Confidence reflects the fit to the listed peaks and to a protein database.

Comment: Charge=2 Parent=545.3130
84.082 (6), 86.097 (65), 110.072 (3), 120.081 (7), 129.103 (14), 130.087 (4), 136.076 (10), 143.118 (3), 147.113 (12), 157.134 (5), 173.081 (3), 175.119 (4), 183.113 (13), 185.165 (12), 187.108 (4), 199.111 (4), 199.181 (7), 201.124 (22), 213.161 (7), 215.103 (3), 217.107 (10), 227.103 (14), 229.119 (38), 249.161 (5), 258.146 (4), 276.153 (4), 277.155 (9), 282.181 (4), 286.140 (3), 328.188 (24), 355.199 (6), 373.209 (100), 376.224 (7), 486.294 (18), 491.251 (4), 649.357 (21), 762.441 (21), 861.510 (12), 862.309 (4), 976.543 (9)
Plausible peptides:
1. LDVLYLPEK [0.99]
Mods: none
Theoretical neutral mass: 1088.6118 Da
Matched intensity: 86%
Cleavages seen: 8 of 8
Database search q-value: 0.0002
Protein match: Trehalase (SMACR_04377, A0A8S8ZK28)
Location: 235-243
Species: Sordaria macrospora
Neutral mass: 1088.611 Da
Peak annotations:
K-NH3 immonium	84.082
L/I immonium	86.097
y1-H2O	129.103
y1-NH3	130.087
Y immonium	136.076
y1	147.113
int. VL-CO	185.165
int. DV-CO	187.108
a2	201.124
int. VL	213.161
int. DV	215.103
int. PE	227.103
b2	229.119
int. LY-CO	249.161
y2-H2O	258.146
y2	276.153
int. LY	277.155
b3	328.188
y3-H2O	355.199
y3	373.209
int. VLY	376.224
y4	486.294
int. DVLY	491.251
y5	649.357
y6	762.441
y7	861.510
y8	976.543

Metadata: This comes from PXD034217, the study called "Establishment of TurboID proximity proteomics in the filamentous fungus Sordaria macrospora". The origin of the sample is Sordaria macrospora. The sample: material: mycelium; medium: Sordaria Westergaard's medium with 50 nM biotin and 40 mg/L arginine; time: 4 days growth; treatment: biotin boost 10 µM, 30 min; extract: biotin affinity purification (Strep-Tactin). For digestion, trypsin was used. Which instrument? Q Exactive HF. Peaks come from MaxQuant's processed lists, in which most multiply charged fragments are given as 1+.